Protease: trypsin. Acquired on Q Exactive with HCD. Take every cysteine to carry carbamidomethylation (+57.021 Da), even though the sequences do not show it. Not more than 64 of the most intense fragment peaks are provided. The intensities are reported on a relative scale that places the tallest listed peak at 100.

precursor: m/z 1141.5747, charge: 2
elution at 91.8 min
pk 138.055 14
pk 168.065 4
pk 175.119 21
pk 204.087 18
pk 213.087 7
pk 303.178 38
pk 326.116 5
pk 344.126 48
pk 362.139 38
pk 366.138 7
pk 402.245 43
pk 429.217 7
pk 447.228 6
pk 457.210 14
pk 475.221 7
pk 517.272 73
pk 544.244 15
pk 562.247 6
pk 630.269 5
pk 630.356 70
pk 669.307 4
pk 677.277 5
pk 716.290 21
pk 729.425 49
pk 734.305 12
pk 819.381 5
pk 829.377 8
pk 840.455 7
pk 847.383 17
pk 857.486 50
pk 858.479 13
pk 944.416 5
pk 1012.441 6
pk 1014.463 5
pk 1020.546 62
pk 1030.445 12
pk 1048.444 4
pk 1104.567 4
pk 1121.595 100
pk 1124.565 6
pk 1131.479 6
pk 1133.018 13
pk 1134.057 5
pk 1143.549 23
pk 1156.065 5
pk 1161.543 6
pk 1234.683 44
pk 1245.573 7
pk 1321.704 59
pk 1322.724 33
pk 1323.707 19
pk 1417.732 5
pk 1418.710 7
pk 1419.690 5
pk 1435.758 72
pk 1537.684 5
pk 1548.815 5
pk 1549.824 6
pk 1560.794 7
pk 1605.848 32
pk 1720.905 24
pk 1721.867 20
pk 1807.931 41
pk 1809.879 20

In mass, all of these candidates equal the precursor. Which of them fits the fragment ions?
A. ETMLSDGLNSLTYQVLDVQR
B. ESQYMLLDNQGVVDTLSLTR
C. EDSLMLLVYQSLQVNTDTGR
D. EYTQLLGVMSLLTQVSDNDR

Select A (ETMLSDGLNSLTYQVLDVQR). b and y ions matched to peaks: 24 for A, 2 for B, 1 for C and 1 for D.

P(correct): 99%
Explained peaks: 175.12 = y1+ | 303.18 = y2+ | 402.25 = y3+ | 517.27 = y4+ | 630.36 = y5+ | 729.43 = y6+ | 857.49 = y7+ | 1020.55 = y8+ | 1121.60 = y9+ | 1234.68 = y10+ | 1321.70 = y11+ | 1435.76 = y12+ | 1548.82 = y13+ | 1605.85 = y14+ | 1720.91 = y15+ | 1807.93 = y16+ | 362.14 = b3+ | 475.22 = b4+ | 562.25 = b5+ | 677.28 = b6+ | 734.31 = b7+ | 847.38 = b8+ | 1048.44 = b10+ | 1161.54 = b11+ | 840.46 = y7-NH3+ | 1104.57 = y9-NH3+ | 1417.73 = y12-H2O+ | 1418.71 = y12-NH3+ | 213.09 = b2-H2O+ | 344.13 = b3-H2O+ | 457.21 = b4-H2O+ | 544.24 = b5-H2O+ | 716.29 = b7-H2O+ | 829.38 = b8-H2O+ | 944.42 = b9-NH3+ | 1030.45 = b10-H2O+ | 1143.55 = b11-H2O+ | 1245.57 = b12-NH3+ | 447.23 = a4+ | 1549.82 = y13+ isotope